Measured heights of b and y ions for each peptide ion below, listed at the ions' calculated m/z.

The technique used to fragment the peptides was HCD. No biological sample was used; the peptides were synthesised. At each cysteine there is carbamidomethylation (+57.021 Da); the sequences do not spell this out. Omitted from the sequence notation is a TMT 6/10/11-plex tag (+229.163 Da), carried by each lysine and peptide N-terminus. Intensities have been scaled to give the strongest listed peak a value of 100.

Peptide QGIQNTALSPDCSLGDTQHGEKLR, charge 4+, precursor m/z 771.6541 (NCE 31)
	175.119=5 [y1]
	528.334=15 [b3]
	599.349=10 [y8(2+)]
	647.993=40 [y15(3+)]
	656.393=20 [b4]
	677.004=15 [y16(3+)]
	685.373=20 [y10(2+)]
	741.915=10 [y11(2+)]
	770.436=15 [b5]
	785.431=20 [y12(2+)]
	865.446=20 [y13(2+)]
	871.484=15 [b6]
	922.960=15 [y14(2+)]
	942.521=35 [b7]
	971.486=100 [y15(2+)]
	1015.002=45 [y16(2+)]
	1055.605=15 [b8]
	1071.544=25 [y17(2+)]
	1107.063=10 [y18(2+)]
	1142.637=15 [b9]
	1197.690=5 [y8]

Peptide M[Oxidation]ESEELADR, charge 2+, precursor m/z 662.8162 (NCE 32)
	175.119=100 [y1]
	290.146=3 [y2]
	361.183=3 [y3]
	377.206=6 [b1]
	474.267=27 [y4]
	506.248=6 [b2]
	593.280=3 [b3]
	603.310=15 [y5]
	722.323=8 [b4]
	732.352=5 [y6]
	819.384=16 [y7]
	851.365=20 [b5]
	948.427=14 [y8]
	964.449=8 [b6]
	1035.487=5 [b7]
	1150.514=21 [b8]

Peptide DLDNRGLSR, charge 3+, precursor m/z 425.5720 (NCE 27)
	175.119=2 [y1]
	262.151=2 [y2]
	345.197=4 [b1]
	351.704=100 [y6(2+)]
	422.230=2 [b5(2+)]
	432.257=5 [y4]
	458.281=2 [b2]
	465.759=6 [y8(2+)]
	507.283=2 [b7(2+)]
	550.799=3 [b8(2+)]
	573.308=62 [b3]

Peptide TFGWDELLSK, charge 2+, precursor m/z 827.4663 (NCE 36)
	331.218=89 [b1]
	376.276=64 [y1]
	463.308=100 [y2]
	478.286=42 [b2]
	535.308=45 [b3]
	576.392=54 [y3]
	689.476=33 [y4]
	721.387=18 [b4]
	818.518=55 [y5]
	836.414=75 [b5]
	933.545=23 [y6]
	965.457=41 [b6]
	1078.541=25 [b7]
	1119.625=8 [y7]
	1176.646=18 [y8]
	1191.625=15 [b8]
	1278.657=7 [b9]
	1323.715=10 [y9]

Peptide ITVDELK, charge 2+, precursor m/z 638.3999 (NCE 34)
	343.254=94 [b1]
	376.276=56 [y1]
	444.302=46 [b2]
	489.360=44 [y2]
	543.370=27 [b3]
	618.402=98 [y3]
	658.397=100 [b4]
	733.429=49 [y4]
	787.440=42 [b5]
	832.498=28 [y5]
	900.524=22 [b6]
	933.545=94 [y6]

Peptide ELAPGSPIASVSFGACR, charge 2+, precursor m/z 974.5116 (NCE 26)
	175.119=5 [y1]
	335.150=1 [y2]
	359.213=21 [b1]
	463.208=3 [y4]
	472.297=34 [b2]
	543.334=100 [b3]
	610.277=2 [y5]
	640.387=2 [b4]
	703.348=7 [y14(2+)]
	738.867=3 [y15(2+)]
	784.440=15 [b6]
	796.377=2 [y7]
	883.409=4 [y8]
	954.446=5 [y9]
	994.577=4 [b8]
	1065.614=3 [b9]
	1164.583=15 [y11]
	1308.636=3 [y13]
	1338.747=1 [b12]
	1405.689=62 [y14]
	1476.726=12 [y15]
	1589.810=7 [y16]

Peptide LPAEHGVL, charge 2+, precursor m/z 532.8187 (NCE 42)
	132.102=3 [y1]
	231.170=2 [y2]
	343.254=56 [b1]
	389.226=92 [b5(2+)]
	417.737=50 [b6(2+)]
	425.251=4 [y4]
	440.307=5 [b2]
	467.271=1 [b7(2+)]
	511.344=26 [b3]
	640.387=100 [b4]
	722.383=1 [y7]
	777.446=1 [b5]

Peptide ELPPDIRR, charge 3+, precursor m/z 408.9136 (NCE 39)
	166.114=4 [y2(2+)]
	175.119=60 [y1]
	222.656=79 [y3(2+)]
	280.169=2 [y4(2+)]
	328.696=7 [y5(2+)]
	331.220=37 [y2]
	359.213=100 [b1]
	377.222=7 [y6(2+)]
	444.304=26 [y3]
	472.297=40 [b2]
	559.331=2 [y4]
	569.350=2 [b3]
	656.384=4 [y5]
	753.437=2 [y6]
	781.429=3 [b5]

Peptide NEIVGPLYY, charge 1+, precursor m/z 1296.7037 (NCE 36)
	344.213=14 [b1]
	345.145=2 [y2]
	473.256=100 [b2]
	586.340=55 [b3]
	685.408=19 [b4]
	742.430=12 [b5]
	839.482=1 [b6]
	952.567=2 [b7]

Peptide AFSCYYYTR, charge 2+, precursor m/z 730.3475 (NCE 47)
	175.119=100 [y1]
	276.167=19 [y2]
	301.207=90 [b1]
	439.230=8 [y3]
	448.276=54 [b2]
	535.308=54 [b3]
	602.293=7 [y4]
	695.338=63 [b4]
	765.357=6 [y5]
	858.402=16 [b5]
	925.387=3 [y6]
	1012.419=3 [y7]
	1021.465=3 [b6]
	1159.488=2 [y8]

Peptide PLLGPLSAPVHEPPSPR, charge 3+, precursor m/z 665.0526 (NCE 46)
	175.119=8 [y1]
	272.172=10 [y2]
	277.158=1 [y5(2+)]
	327.223=2 [b1]
	359.204=4 [y3]
	410.209=2 [y7(2+)]
	440.307=55 [b2]
	456.257=11 [y4]
	553.309=100 [y5]
	553.391=35 [b3]
	610.413=97 [b4]
	682.352=6 [y6]
	707.465=2 [b5]
	819.411=6 [y7]
	820.549=8 [b6]
	907.581=10 [b7]
	918.479=2 [y8]
	978.619=7 [b8]
	1015.532=4 [y9]

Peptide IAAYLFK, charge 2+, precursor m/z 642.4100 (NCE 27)
	343.254=100 [b1]
	376.276=37 [y1]
	414.291=58 [b2]
	485.328=47 [b3]
	523.344=48 [y2]
	636.428=41 [y3]
	648.392=39 [b4]
	761.476=34 [b5]
	799.492=36 [y4]
	870.529=25 [y5]
	908.544=13 [b6]
	941.566=58 [y6]

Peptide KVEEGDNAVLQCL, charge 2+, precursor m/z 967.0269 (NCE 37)
	132.102=2 [y1]
	292.133=20 [y2]
	420.191=2 [y3]
	558.819=45 [b6(2+)]
	587.428=12 [b1]
	615.840=87 [b7(2+)]
	651.359=100 [b8(2+)]
	686.497=5 [b2]
	700.893=33 [b9(2+)]
	757.435=7 [b10(2+)]
	815.539=5 [b3]
	821.464=1 [b11(2+)]
	944.582=5 [b4]
	1001.603=2 [b5]
	1116.630=11 [b6]
	1230.673=11 [b7]
	1301.710=12 [b8]
	1400.779=5 [b9]
	1513.863=1 [b10]

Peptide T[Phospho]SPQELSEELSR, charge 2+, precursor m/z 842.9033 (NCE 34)
	175.119=52 [y1]
	262.151=12 [y2]
	375.235=43 [y3]
	411.184=67 [b1]
	498.216=18 [b2]
	504.278=40 [y4]
	594.299=20 [y10(2+)]
	633.320=13 [y5]
	720.352=31 [y6]
	723.328=5 [b4]
	833.436=50 [y7]
	852.370=14 [b5]
	962.479=23 [y8]
	965.454=8 [b6]
	1090.537=11 [y9]
	1187.590=100 [y10]
	1274.622=84 [y11]